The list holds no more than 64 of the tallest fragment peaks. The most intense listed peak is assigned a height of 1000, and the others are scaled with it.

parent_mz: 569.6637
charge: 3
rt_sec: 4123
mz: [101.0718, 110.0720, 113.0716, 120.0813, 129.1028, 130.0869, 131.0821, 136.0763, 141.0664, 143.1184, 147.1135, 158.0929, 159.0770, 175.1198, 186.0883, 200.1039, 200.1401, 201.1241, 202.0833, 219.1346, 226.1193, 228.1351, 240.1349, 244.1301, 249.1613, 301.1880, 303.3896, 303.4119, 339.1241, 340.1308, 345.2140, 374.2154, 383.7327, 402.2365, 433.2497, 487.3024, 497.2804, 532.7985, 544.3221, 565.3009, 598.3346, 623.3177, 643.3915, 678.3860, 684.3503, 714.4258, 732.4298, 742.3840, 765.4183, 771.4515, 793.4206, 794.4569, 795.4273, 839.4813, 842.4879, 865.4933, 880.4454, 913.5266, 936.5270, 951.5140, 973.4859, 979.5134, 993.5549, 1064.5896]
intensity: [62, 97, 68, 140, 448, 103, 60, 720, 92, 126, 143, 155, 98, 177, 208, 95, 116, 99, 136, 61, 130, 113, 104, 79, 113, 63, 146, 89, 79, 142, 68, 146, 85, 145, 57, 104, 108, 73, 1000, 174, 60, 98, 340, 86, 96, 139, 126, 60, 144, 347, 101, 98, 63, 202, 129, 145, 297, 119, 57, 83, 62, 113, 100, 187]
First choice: DKTRPPVAAGAVGLAQR
Est. probability: 98%
Mods: none; Calculated monoisotopic mass: 1705.9588 Da; Mass error: +6.2 ppm; Bonds covered: 11 of 16; Protein: Medium-chain specific acyl-CoA dehydrogenase, mitochondrial (Mcad, Q9VSA3); Taxon: Drosophila melanogaster; Precursor neutral mass: 1705.969 Da; Peptide ends: one end was not made by the enzyme; Order not fixed by the main ion series: D1-K2, T3-P5, P6-V7, A15-Q16
Labelled peaks: y1 (175.1198) | y3 (374.2154) | y4 (487.3024) | y5 (544.3221) | y6 (643.3915) | y7 (714.4258) | y8 (771.4515) | y9 (842.4879) | y10 (913.5266) | y15^2 (732.4298) | b2 (244.1301) | b5 (598.3346) | b7 (794.4569) | b8 (865.4933) | b8^2 (433.2497) | b9 (936.5270) | b10 (993.5549) | b10^2 (497.2804) | b11 (1064.5896) | b11^2 (532.7985) | y1-NH3 (158.0929) | b2-H2O (226.1193) | AQ internal (200.1039) | GAV internal (228.1351) | Imm-Q (101.0718)

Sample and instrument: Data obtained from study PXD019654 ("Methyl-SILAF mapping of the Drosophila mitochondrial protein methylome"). The sample derives from Drosophila melanogaster. The protease used was trypsin. Ion dissociation was performed by HCD.